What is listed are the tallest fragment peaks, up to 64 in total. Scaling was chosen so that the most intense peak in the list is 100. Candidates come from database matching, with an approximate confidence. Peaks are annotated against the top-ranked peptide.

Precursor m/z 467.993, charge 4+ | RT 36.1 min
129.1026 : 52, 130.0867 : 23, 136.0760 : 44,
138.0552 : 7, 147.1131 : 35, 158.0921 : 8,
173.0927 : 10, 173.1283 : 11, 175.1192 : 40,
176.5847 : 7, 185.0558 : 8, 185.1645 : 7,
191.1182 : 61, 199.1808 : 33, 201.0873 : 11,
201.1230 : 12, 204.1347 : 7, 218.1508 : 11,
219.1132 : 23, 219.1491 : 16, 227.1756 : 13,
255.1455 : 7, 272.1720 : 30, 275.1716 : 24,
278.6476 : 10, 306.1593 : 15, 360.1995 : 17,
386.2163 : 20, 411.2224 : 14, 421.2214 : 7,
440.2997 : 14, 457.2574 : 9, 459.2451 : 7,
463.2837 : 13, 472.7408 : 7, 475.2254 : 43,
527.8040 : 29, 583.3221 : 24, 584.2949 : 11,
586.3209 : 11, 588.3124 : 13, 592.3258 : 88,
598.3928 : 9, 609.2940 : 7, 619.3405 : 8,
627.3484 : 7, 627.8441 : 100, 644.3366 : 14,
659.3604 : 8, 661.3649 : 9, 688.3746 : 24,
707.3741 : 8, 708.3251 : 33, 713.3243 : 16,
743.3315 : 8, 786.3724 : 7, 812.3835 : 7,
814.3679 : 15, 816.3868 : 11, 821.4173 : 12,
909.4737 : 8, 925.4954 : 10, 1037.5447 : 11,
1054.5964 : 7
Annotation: y(1) at 175.1192; y(2) at 272.1720; y(3) at 386.2163; y(4) at 457.2574; y(7) at 816.3868; y(8)++ at 472.7408; b(3) at 421.2214; b(5) at 713.3243; b(6) at 812.3835; b(7) at 925.4954; y(1)-NH3 at 158.0921; y(2)-NH3 at 255.1455; immonium Y at 136.0760
Sequence: YRTYEVLKEETANPR, probability 0.99
Monoisotopic mass: 1867.9428 Da
Explained intensity: 18%
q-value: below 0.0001
Protein match: sulfate adenylyltransferase (ATS, D8LRL3)
Position in protein: 301-315
Taxon: Ectocarpus siliculosus
Neutral mass: 1867.943 Da

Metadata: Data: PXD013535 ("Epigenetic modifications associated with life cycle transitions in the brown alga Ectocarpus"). This sample is of Ectocarpus siliculosus origin. Experimental condition: strain: Ec32; material: histones from isolated nuclei; extract: acid-extracted histones, SDS-PAGE gel band, protease digest. Protease for the digest: trypsin. MS instrument: Q Exactive HF-X | fragmentation: HCD.